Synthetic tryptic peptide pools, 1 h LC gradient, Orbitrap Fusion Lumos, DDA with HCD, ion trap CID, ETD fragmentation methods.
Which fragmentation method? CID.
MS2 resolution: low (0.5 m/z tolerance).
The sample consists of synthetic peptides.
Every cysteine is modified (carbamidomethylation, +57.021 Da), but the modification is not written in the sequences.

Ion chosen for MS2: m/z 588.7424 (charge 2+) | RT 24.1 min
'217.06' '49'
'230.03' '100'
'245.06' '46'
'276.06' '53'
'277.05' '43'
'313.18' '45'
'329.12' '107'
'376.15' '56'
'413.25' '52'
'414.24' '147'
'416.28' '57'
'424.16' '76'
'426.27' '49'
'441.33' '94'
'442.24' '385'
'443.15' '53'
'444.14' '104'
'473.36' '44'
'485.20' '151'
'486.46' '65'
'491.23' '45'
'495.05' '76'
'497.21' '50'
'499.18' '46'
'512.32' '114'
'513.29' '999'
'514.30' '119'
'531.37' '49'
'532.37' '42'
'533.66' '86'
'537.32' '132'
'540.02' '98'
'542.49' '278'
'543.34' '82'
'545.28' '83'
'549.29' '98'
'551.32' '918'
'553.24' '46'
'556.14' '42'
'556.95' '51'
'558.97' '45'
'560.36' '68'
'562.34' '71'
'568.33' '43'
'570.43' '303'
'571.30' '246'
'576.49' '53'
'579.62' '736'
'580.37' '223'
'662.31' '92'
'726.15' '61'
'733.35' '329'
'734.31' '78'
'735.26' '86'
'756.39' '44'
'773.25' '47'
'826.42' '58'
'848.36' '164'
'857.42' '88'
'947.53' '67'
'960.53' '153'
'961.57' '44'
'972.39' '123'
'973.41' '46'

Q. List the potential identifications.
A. DNVIHYDDEG
Match probability: 99%

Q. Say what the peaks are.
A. 551.32 is b9 2+ or a5; 579.62 is parent-H2O 2+; 442.24 is b4; 848.36 is y7; 414.24 is a4; 972.39 is b8; 329.12 is b3; 230.03 is b2; 857.42 is b7; 735.26 is y6; 424.16 is b4-H2O; 562.34 is b5-NH3; 947.53 is y8; 443.15 is b4 M+1; 531.37 is y9 2+; 973.41 is b8 M+1

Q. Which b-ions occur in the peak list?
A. b2, b3, b4, b7 and b8.

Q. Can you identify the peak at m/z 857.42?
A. m/z 857.42 = b7; the first 7 residues (DNVIHYD), charge 1+.

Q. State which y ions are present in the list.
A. y6, y7, y8 and y9.